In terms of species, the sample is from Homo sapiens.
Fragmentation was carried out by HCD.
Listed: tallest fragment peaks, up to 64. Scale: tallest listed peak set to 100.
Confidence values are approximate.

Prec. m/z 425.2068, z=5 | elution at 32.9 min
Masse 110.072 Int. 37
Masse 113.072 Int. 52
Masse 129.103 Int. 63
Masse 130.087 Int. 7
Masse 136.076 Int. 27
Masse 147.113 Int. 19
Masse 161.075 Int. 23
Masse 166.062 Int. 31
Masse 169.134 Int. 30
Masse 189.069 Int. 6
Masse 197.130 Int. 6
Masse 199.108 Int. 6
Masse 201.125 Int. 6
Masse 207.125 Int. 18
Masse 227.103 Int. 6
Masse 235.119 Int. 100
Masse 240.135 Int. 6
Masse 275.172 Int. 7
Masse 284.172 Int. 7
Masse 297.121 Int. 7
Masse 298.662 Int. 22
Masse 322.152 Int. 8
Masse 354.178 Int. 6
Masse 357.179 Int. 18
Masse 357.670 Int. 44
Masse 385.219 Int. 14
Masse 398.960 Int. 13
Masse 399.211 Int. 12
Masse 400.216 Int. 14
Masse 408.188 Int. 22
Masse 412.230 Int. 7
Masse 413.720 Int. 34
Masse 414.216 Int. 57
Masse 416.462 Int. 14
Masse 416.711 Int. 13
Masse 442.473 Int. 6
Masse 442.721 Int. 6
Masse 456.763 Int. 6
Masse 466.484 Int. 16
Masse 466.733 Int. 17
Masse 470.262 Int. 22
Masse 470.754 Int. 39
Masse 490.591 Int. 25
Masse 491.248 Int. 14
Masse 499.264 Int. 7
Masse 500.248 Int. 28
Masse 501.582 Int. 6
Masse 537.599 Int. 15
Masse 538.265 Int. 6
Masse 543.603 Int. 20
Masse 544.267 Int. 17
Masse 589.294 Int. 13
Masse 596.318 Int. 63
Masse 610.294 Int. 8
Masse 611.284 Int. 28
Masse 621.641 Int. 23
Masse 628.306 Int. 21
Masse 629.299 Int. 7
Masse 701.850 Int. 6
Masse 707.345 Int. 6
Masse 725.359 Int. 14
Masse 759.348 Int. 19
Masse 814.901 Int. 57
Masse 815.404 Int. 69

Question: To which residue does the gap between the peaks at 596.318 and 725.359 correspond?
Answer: Peak-to-peak difference 129.041; matches glutamate (E), residue mass 129.043.

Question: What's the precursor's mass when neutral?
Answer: Computed: 2120.998 Da. Method: (m/z − 1.00728) × 5.

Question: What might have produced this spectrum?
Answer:
1. AGMPHPETGKDLYEPSHGAK 99%

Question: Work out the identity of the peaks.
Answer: 815.404: y15++ isotope, 596.318: y6, 129.103: y1-H2O, 814.901: y15++, 110.072: imm. H, 136.076: imm. Y, 621.641: y17+++, 298.662: y6++, 543.603: y15+++, 147.113: y1, 725.359: y7, 589.294: y16+++, 322.152: int. PSH, 130.087: y1-NH3, 499.264: y5, 412.230: y4, 275.172: y3, 701.850: y13++, 707.345: y7-H2O, 354.178: y7-H2O++, 201.125: y2-NH3

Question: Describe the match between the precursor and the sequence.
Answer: Calculated m/z: 425.2063; error: +1.3 ppm.

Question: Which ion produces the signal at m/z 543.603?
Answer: m/z 543.603: y15+++, the last 15 residues (PETGKDLYEPSHGAK), charge 3+.

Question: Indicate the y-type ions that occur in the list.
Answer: y1, y3, y4, y5, y6, y7, y13, y15, y16 and y17.